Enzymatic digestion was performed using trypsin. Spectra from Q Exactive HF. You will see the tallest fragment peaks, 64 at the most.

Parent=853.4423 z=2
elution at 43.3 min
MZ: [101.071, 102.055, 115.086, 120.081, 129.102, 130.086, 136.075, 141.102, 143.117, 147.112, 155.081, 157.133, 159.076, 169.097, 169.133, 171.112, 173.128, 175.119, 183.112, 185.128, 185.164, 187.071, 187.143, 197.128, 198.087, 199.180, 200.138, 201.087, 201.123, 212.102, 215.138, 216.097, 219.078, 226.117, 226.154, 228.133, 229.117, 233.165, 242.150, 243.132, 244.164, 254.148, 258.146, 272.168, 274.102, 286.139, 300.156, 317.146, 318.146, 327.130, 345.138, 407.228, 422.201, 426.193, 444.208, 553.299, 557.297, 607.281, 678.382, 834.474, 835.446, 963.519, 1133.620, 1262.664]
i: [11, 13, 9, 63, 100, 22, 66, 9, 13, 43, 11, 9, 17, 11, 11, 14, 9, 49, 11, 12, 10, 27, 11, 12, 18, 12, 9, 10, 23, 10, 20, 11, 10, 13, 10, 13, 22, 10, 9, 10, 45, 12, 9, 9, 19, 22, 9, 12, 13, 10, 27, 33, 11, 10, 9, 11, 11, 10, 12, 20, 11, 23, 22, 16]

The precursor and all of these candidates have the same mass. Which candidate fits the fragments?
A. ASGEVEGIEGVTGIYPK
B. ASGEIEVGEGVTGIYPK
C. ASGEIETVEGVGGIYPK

It's A: ASGEVEGIEGVTGIYPK. b and y ions that find a matching peak: 12 for A, 9 for B and 6 for C.

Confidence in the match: good, 90%
Peak identities:
y1	147.112
y2	244.164
y3	407.228
y6	678.382
y8	834.474
y9	963.519
y11	1133.620
y12	1262.664
b2	159.076
b3	216.097
b4	345.138
b5	444.208
y1-H2O	129.102
y1-NH3	130.086
y2-H2O	226.154
b3-H2O	198.087
b4-H2O	327.130
b5-H2O	426.193
a4	317.146
internal GVT	258.146
internal SGE	274.102
internal GEV	286.139
internal EGI	300.156
imm(E)	102.055
imm(Y)	136.075